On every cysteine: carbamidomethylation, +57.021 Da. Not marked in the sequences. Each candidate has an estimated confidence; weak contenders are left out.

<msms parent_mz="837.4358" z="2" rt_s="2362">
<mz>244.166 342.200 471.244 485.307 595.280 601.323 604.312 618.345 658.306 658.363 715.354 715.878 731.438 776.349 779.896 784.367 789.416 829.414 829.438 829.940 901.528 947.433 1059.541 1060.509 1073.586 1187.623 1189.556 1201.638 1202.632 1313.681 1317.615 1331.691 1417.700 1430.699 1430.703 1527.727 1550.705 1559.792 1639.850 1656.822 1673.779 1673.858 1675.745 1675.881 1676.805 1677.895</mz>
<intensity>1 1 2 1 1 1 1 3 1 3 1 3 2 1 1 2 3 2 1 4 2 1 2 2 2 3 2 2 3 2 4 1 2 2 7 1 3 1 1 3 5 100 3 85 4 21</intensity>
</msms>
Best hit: RFETSYYIEQIPK - 0.90
Mass error: +6.6 ppm
Share of listed intensity explained: 39%
Cleavages seen: 7 of 12
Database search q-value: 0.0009
Precursor neutral mass: 1672.857 Da
Peak assignments: 1673.858 is precursor | 1317.615 is b10 | 784.367 is b6 | 1189.556 is b9 | 1060.509 is b8 | 1430.699 is b11 | 244.166 is y2 | 947.433 is b7 | 1527.727 is b12 | 485.307 is y4 | 595.280 is b9^2

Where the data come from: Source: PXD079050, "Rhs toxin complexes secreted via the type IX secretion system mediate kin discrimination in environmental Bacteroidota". Taxonomy: Chryseobacterium nematophagum. The sample: material: culture supernatant (secreted proteins); time: overnight culture; extract: TCA precipitation. Cleaved with trypsin. Measured on timsTOF HT.